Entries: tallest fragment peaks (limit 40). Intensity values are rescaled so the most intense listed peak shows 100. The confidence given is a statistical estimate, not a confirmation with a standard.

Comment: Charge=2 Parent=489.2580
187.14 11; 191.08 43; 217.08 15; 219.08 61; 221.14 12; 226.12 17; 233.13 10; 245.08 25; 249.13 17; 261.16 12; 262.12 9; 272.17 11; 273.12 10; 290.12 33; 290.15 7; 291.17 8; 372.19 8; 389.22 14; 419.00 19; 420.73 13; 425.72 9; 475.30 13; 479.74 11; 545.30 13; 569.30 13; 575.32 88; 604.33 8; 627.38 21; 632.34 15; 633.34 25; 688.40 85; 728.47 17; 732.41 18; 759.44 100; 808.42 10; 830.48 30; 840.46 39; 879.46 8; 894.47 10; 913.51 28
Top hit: M[Oxidation]AALSVVDR
Estimated confidence: 99%
Other candidates: n/a
PTMs: oxidation on M1
Formula: C40H72N12O14S
Monoisotopic mass: 976.5012 Da
Precursor neutral mass: 976.501 Da
What each peak is:
759.44 → y_7
575.32 → y_5
688.40 → y_6
219.08 → b_2
191.08 → a_2
290.12 → b_3
830.48 → y_8
226.12 → b_3-CH4SO
389.22 → y_3
273.12 → y_2-NH3
262.12 → a_3
372.19 → y_3-NH3
290.15 → y_2

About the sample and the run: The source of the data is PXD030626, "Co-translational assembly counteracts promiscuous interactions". Sample from Saccharomyces cerevisiae. Sample details: material: affinity pull-down eluate. Protease used: trypsin. Measured on Orbitrap Fusion Lumos. Where isotope peaks gave a fragment's charge, it was converted to its singly charged m/z.